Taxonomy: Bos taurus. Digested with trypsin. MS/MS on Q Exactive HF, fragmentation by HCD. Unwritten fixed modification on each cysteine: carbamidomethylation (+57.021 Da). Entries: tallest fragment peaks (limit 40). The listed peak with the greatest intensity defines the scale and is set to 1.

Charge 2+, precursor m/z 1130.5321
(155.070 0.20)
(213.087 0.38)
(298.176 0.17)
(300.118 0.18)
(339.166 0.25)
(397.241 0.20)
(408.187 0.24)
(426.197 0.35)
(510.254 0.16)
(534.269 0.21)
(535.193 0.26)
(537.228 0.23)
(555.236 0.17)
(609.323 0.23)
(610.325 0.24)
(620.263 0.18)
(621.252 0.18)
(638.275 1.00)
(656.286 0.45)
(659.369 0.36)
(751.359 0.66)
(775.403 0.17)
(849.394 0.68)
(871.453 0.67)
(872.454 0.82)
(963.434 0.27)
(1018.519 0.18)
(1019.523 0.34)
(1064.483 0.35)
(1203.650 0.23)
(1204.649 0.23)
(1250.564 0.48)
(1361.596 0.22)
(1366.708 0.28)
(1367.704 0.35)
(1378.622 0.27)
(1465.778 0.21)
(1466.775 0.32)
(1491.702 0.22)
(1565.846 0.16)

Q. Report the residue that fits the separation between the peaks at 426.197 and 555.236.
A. Observed difference: 129.039. Matching residue: glutamate (E). Residue mass: 129.043.

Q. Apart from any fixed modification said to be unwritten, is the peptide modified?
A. Affirmative: cyclisation to pyroglutamate on the N-terminus.

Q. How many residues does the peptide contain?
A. 20 residues.

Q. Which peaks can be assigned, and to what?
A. y5 (534.27); y8 +PSM (849.39); y9 +N (963.43); y10 +T (1064.48); y11 +W (1250.56); y12 +Q (1378.62); y13 +L (1491.70); b3 +[Gln->pyro-Glu]-QLN (339.17); b4 +S (426.20); b5 +E (555.24); b6 +T (656.29); y12-NH3 (1361.60); b4-H2O (408.19); b5-H2O (537.23); b6-H2O (638.28); b7-H2O (751.36)

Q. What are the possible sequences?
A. [Gln->pyro-Glu]-QLNSETLLQWTNPSMMANAK
Estimated probability: 0.99